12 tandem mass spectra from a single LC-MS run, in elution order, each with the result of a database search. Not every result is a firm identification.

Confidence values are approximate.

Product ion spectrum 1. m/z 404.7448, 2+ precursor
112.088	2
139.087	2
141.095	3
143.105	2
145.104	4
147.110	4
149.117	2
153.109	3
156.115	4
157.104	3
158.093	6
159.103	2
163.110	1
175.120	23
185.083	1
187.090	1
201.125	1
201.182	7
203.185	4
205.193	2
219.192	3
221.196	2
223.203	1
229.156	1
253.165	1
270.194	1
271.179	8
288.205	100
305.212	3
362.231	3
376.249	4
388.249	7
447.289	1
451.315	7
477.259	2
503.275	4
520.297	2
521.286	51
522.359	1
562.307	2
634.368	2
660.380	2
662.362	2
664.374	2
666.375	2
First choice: unidentified

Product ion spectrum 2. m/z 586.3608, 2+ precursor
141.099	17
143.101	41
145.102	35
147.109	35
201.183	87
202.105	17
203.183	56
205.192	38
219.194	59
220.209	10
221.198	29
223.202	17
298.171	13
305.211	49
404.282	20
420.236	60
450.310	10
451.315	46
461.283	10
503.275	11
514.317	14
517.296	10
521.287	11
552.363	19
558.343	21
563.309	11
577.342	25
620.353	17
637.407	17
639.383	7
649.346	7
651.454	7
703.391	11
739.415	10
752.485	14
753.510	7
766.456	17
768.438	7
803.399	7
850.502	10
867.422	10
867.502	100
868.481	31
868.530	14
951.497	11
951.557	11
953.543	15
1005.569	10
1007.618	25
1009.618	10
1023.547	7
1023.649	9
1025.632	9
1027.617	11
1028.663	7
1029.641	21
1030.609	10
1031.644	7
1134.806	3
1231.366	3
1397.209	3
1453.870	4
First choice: no reliable match

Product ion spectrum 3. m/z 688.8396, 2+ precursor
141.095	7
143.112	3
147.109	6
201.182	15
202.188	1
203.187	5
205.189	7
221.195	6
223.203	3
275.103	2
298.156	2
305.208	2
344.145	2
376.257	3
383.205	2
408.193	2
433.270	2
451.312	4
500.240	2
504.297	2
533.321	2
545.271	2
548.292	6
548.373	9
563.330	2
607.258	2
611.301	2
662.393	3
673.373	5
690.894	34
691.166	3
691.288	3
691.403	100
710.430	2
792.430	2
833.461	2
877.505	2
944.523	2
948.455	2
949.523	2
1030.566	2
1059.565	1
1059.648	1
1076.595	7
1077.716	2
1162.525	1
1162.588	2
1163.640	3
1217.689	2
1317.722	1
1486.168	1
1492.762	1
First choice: unidentified

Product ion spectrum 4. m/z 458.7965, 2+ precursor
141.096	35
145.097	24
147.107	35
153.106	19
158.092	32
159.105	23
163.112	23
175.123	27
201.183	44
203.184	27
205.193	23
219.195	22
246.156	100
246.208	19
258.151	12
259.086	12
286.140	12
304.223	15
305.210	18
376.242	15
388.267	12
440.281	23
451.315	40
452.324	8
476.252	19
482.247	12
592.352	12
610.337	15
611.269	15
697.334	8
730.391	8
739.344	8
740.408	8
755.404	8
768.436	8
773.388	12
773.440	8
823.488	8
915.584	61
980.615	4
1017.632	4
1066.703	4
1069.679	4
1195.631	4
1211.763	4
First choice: unassigned

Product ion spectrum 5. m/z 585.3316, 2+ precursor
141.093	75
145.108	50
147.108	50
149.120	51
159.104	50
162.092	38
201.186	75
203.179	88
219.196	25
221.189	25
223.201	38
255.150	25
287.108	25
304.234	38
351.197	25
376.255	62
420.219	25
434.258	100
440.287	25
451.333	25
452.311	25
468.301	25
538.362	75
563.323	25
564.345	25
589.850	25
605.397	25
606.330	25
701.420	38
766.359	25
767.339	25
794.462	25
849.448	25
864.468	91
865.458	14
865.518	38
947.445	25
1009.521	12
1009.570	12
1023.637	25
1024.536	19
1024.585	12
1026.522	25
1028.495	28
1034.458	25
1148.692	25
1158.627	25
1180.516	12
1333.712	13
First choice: not identified

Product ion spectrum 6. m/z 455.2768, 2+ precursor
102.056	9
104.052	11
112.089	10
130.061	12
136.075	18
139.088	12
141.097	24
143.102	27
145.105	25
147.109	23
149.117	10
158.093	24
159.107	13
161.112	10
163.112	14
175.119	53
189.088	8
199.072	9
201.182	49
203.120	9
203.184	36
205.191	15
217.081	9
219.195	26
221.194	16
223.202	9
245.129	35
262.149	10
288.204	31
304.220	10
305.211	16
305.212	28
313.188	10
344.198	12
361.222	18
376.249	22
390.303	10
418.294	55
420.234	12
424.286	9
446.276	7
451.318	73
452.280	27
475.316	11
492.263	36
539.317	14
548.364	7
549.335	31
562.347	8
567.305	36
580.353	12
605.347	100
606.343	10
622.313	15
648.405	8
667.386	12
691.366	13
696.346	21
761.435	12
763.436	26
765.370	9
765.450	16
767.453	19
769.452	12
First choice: not identified

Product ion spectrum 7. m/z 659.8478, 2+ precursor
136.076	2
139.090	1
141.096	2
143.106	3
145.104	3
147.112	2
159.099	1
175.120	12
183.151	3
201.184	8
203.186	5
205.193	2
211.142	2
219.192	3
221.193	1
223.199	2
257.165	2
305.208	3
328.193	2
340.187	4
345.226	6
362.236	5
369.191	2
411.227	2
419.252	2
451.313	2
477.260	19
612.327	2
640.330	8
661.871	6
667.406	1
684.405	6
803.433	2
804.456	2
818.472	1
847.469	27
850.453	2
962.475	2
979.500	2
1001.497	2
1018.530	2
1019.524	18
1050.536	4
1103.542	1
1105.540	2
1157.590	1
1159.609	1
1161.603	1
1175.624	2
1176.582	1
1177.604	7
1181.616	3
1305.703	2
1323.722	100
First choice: none found

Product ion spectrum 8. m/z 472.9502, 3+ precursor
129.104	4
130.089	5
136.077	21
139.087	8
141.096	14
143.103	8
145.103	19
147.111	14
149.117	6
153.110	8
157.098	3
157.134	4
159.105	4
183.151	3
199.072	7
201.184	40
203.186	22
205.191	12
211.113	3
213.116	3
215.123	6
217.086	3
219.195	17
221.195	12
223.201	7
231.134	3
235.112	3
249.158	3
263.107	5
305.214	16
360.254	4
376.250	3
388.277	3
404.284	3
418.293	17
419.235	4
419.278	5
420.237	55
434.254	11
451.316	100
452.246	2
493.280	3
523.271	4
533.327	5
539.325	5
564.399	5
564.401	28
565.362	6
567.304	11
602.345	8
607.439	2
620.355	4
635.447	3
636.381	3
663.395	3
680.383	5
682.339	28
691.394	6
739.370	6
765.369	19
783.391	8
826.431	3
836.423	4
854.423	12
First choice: [iTRAQ8plex]-DFSQALK[iTRAQ8plex]
Confidence: 70%
Explained peaks:
129.104	4	unknown
130.089	5	unknown
136.077	21	unknown
139.087	8	unknown
141.096	14	unknown
143.103	8	unknown
145.103	19	unknown
147.111	14	unknown
149.117	6	unknown
153.110	8	unknown
157.098	3	unknown
157.134	4	unknown
159.105	4	unknown
183.151	3	unknown
199.072	7	unknown
201.184	40	unknown
203.186	22	unknown
205.191	12	unknown
211.113	3	unknown
213.116	3	unknown
215.123	6	unknown
217.086	3	unknown
219.195	17	unknown
221.195	12	unknown
223.201	7	unknown
231.134	3	unknown
235.112	3	unknown
249.158	3	unknown
263.107	5	unknown
305.214	16	intact tag
360.254	4	unknown
376.250	3	unknown
388.277	3	unknown
404.284	3	unknown
418.293	17	unknown
419.235	4	unknown
419.278	5	unknown
420.237	55	b1
434.254	11	unknown
451.316	100	y1
452.246	2	unknown
493.280	3	unknown
523.271	4	unknown
533.327	5	unknown
539.325	5	unknown
564.399	5	unknown
564.401	28	y2
565.362	6	unknown
567.304	11	b2
602.345	8	unknown
607.439	2	unknown
620.355	4	unknown
635.447	3	unknown
636.381	3	unknown
663.395	3	unknown
680.383	5	unknown
682.339	28	unknown
691.394	6	unknown
739.370	6	unknown
765.369	19	b4-NH3
783.391	8	unknown
826.431	3	unknown
836.423	4	unknown
854.423	12	unknown

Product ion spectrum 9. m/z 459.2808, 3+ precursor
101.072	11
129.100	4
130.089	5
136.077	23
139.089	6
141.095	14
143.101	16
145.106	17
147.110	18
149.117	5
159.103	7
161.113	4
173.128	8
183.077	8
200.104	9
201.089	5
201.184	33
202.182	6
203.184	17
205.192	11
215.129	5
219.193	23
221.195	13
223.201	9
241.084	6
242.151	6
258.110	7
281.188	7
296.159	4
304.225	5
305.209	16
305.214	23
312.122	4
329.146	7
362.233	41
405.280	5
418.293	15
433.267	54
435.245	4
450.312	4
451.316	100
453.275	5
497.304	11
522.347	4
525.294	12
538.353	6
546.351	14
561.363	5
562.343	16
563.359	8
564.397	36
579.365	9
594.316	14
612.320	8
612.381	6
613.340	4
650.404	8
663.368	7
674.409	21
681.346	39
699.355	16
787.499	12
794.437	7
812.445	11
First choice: [iTRAQ8plex]-GYSSLLK[iTRAQ8plex]
Confidence: 90%
Explained peaks:
101.072	11	unknown
129.100	4	unknown
130.089	5	unknown
136.077	23	immonium Y
139.089	6	unknown
141.095	14	unknown
143.101	16	unknown
145.106	17	unknown
147.110	18	unknown
149.117	5	unknown
159.103	7	unknown
161.113	4	unknown
173.128	8	unknown
183.077	8	unknown
200.104	9	unknown
201.089	5	unknown
201.184	33	unknown
202.182	6	unknown
203.184	17	unknown
205.192	11	unknown
215.129	5	unknown
219.193	23	unknown
221.195	13	unknown
223.201	9	unknown
241.084	6	unknown
242.151	6	unknown
258.110	7	unknown
281.188	7	unknown
296.159	4	unknown
304.225	5	unknown
305.209	16	intact tag
305.214	23	unknown
312.122	4	unknown
329.146	7	unknown
362.233	41	b1
405.280	5	unknown
418.293	15	unknown
433.267	54	unknown
435.245	4	unknown
450.312	4	unknown
451.316	100	y1
453.275	5	precursor-H2O^3
497.304	11	a2
522.347	4	unknown
525.294	12	b2
538.353	6	unknown
546.351	14	unknown
561.363	5	unknown
562.343	16	unknown
563.359	8	unknown
564.397	36	y2
579.365	9	unknown
594.316	14	b3-H2O
612.320	8	b3
612.381	6	unknown
613.340	4	unknown
650.404	8	unknown
663.368	7	unknown
674.409	21	unknown
681.346	39	b4-H2O
699.355	16	b4
787.499	12	unknown
794.437	7	b5-H2O
812.445	11	b5

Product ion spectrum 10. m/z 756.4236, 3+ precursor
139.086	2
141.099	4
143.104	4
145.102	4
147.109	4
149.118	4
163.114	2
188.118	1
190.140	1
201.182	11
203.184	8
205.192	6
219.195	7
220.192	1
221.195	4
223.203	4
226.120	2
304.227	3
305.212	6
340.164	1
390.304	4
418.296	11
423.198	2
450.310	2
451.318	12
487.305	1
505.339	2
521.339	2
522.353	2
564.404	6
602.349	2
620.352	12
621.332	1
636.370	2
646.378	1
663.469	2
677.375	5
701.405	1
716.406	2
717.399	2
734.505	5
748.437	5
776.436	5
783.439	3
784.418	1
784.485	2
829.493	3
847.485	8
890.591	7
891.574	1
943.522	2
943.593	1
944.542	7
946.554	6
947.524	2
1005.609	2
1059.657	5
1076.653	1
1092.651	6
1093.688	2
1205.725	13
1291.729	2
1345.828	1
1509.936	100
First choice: no confident match

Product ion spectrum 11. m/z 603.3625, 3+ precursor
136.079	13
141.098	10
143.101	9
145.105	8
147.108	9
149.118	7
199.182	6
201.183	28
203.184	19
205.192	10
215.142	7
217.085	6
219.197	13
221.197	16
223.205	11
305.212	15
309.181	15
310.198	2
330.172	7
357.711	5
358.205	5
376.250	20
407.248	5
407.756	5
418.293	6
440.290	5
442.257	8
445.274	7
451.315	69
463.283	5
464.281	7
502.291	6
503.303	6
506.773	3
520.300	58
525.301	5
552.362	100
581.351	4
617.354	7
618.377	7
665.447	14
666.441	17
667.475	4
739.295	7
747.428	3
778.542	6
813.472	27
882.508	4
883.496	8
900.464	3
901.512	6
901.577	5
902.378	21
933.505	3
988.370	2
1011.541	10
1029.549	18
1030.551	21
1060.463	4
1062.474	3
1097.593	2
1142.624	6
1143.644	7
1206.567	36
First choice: none found

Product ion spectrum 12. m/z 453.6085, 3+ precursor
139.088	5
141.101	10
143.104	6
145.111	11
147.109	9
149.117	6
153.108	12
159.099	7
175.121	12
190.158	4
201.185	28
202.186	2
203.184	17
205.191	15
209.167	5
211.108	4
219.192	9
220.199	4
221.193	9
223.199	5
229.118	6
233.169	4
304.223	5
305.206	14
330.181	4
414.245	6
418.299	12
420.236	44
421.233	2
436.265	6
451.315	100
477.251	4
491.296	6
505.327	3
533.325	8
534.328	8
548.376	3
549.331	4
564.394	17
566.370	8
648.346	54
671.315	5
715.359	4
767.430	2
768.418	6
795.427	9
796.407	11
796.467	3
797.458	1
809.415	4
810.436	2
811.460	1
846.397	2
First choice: not identified

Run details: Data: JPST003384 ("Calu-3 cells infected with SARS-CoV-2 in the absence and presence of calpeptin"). The sample was sourced from Homo sapiens. Experimental condition: strain: Calu-3; material: cells. Peptides were generated by digestion with trypsin. The mass spectrometer was TripleTOF 5600.